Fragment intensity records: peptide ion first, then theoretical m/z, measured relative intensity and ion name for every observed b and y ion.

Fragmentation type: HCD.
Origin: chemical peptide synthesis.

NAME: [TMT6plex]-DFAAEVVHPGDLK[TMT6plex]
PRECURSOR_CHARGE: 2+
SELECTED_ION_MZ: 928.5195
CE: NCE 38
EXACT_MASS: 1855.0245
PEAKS
345.197 <32> [b1+]
376.276 <31> [y1+]
448.264 <1> [y6++]
489.360 <54> [y2+]
492.266 <22> [b2+]
549.793 <2> [b8++]
563.303 <28> [b3+]
604.387 <7> [y3+]
634.340 <25> [b4+]
661.408 <13> [y4+]
684.343 <3> [b11++]
756.425 <1> [y12++]
758.461 <100> [y5+]
763.382 <74> [b5+]
862.451 <56> [b6+]
895.520 <13> [y6+]
961.519 <37> [b7+]
994.588 <6> [y7+]
1093.657 <3> [y8+]
1098.578 <10> [b8+]
1222.699 <2> [y9+]
1293.736 <2> [y10+]
1364.774 <1> [y11+]
1367.679 <4> [b11+]
1511.842 <1> [y12+]

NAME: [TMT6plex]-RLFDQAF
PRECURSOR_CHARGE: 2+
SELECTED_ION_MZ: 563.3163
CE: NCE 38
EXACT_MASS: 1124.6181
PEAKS
166.086 <15> [y1+]
237.123 <5> [y2+]
381.229 <100> [b4++]
386.271 <3> [b1+]
445.258 <23> [b5++]
480.777 <7> [b6++]
646.424 <1> [b3+]
761.451 <11> [b4+]
889.509 <4> [b5+]
960.546 <1> [b6+]

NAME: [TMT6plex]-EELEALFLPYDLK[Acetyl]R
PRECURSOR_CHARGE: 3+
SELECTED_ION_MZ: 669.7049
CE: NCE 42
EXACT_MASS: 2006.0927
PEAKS
175.119 <17> [y1+]
345.224 <3> [y2+]
359.213 <7> [b1+]
417.229 <10> [y6++]
458.309 <30> [y3+]
488.255 <17> [b2+]
573.336 <16> [y4+]
601.339 <14> [b3+]
730.382 <67> [b4+]
736.399 <20> [y5+]
801.419 <100> [b5+]
833.452 <74> [y6+]
914.503 <46> [b6+]
946.536 <9> [y7+]
1061.572 <8> [b7+]
1093.604 <4> [y8+]

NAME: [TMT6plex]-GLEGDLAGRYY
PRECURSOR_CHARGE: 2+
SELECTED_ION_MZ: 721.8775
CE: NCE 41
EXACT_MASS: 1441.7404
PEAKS
182.081 <4> [y1+]
287.192 <16> [b1+]
345.145 <9> [y2+]
400.276 <13> [b2+]
501.246 <2> [y3+]
529.318 <15> [b3+]
549.809 <6> [b9++]
558.267 <4> [y4+]
586.340 <7> [b4+]
629.304 <4> [y5+]
701.367 <100> [b5+]
742.388 <46> [y6+]
814.451 <24> [b6+]
885.488 <12> [b7+]
914.437 <15> [y8+]
942.509 <8> [b8+]
1043.479 <6> [y9+]
1156.563 <3> [y10+]

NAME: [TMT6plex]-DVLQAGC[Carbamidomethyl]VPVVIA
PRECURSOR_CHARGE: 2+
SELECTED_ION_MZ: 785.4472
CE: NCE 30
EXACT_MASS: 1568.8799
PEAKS
203.139 <8> [y2+]
302.207 <4> [y3+]
345.197 <4> [b1+]
444.266 <3> [b2+]
498.329 <18> [y5+]
557.350 <8> [b3+]
685.408 <16> [b4+]
756.445 <12> [b5+]
813.467 <8> [b6+]
973.497 <43> [b7+]
1072.566 <100> [b8+]
1268.687 <11> [b10+]
1367.755 <8> [b11+]

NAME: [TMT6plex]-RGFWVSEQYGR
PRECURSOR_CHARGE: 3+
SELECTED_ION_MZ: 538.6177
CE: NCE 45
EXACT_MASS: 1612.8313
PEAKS
175.119 <96> [y1+]
193.639 <29> [b1++]
222.150 <35> [b2++]
232.140 <36> [y2+]
295.684 <27> [b3++]
386.271 <24> [b1+]
388.724 <37> [b4++]
395.204 <38> [y3+]
438.258 <26> [b5++]
443.293 <13> [b2+]
481.774 <25> [b6++]
523.262 <52> [y4+]
590.361 <31> [b3+]
610.325 <6> [b8++]
652.305 <26> [y5+]
739.337 <100> [y6+]
776.440 <31> [b4+]
838.405 <36> [y7+]
875.509 <7> [b5+]
962.541 <6> [b6+]
1024.485 <7> [y8+]
1091.583 <9> [b7+]
1228.575 <5> [y10+]

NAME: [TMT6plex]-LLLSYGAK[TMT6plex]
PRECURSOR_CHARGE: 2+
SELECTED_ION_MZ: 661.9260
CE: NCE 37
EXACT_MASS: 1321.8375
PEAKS
343.254 <100> [b1+]
376.276 <36> [y1+]
447.313 <17> [y2+]
456.338 <89> [b2+]
504.334 <51> [y3+]
569.422 <48> [b3+]
656.454 <35> [b4+]
667.398 <37> [y4+]
754.430 <66> [y5+]
819.518 <10> [b5+]
867.514 <41> [y6+]
876.539 <13> [b6+]
947.576 <9> [b7+]
980.598 <36> [y7+]

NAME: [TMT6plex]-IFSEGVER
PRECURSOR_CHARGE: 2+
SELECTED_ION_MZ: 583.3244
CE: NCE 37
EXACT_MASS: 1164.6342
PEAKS
175.119 <100> [y1+]
304.162 <4> [y2+]
343.254 <38> [b1+]
460.251 <42> [y4+]
490.323 <18> [b2+]
577.355 <23> [b3+]
589.294 <8> [y5+]
676.326 <16> [y6+]
706.397 <26> [b4+]
763.419 <85> [b5+]
823.394 <60> [y7+]
862.487 <34> [b6+]
991.530 <35> [b7+]

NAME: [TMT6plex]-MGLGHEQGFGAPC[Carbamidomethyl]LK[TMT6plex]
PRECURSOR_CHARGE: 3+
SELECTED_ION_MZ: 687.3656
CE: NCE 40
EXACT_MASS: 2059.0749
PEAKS
325.199 <2> [y3++]
361.211 <7> [b1+]
363.202 <47> [b5++]
373.725 <10> [y4++]
376.276 <39> [y1+]
418.232 <15> [b2+]
427.723 <37> [b6++]
489.360 <31> [y2+]
491.753 <24> [b7++]
520.263 <38> [b8++]
531.316 <23> [b3+]
588.338 <100> [b4+]
593.797 <3> [b9++]
622.308 <11> [b10++]
649.390 <30> [y3+]
657.827 <1> [b11++]
725.397 <22> [b5+]
746.443 <71> [y4+]
817.480 <6> [y5+]
854.439 <14> [b6+]
874.502 <12> [y6+]
982.498 <2> [b7+]
1021.570 <3> [y7+]
1039.519 <2> [b8+]
1078.592 <5> [y8+]
1186.588 <1> [b9+]
1243.609 <2> [b10+]

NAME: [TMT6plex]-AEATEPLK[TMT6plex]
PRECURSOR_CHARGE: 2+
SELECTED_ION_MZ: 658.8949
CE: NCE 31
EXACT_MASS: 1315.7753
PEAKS
301.207 <19> [b1+]
376.276 <44> [y1+]
430.250 <31> [b2+]
501.287 <25> [b3+]
586.413 <100> [y3+]
602.335 <25> [b4+]
715.455 <12> [y4+]
731.377 <69> [b5+]
816.503 <25> [y5+]
887.540 <31> [y6+]
941.514 <12> [b7+]
1016.583 <19> [y7+]

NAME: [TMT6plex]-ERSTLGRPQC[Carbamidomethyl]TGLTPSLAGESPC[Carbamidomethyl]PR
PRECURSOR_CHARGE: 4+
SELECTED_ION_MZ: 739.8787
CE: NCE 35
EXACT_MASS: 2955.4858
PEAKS
175.119 <10> [y1+]
265.131 <13> [y4++]
272.172 <11> [y2+]
308.647 <3> [y5++]
432.202 <4> [y3+]
515.314 <3> [b2+]
524.942 <7> [b12+++]
529.255 <45> [y4+]
562.637 <14> [b13+++]
585.782 <3> [y11++]
596.319 <25> [b14+++]
616.287 <46> [y5+]
657.681 <8> [b16+++]
719.055 <11> [b18+++]
745.330 <14> [y6+]
786.909 <15> [b12++]
802.351 <100> [y7+]
843.451 <15> [b13++]
873.388 <76> [y8+]
893.975 <37> [b14++]
942.502 <4> [b15++]
986.018 <25> [b16++]
1042.560 <7> [b17++]
1073.504 <18> [y10+]
1170.557 <18> [y11+]

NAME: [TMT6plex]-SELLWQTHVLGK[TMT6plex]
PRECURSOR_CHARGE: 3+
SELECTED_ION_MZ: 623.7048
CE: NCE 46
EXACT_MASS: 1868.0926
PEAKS
317.202 <11> [b1+]
376.276 <21> [y1+]
433.297 <50> [y2+]
446.245 <72> [b2+]
546.381 <64> [y3+]
559.329 <100> [b3+]
645.450 <27> [y4+]
672.413 <99> [b4+]
782.509 <4> [y5+]
858.492 <18> [b5+]
883.556 <2> [y6+]
986.551 <10> [b6+]
1087.599 <3> [b7+]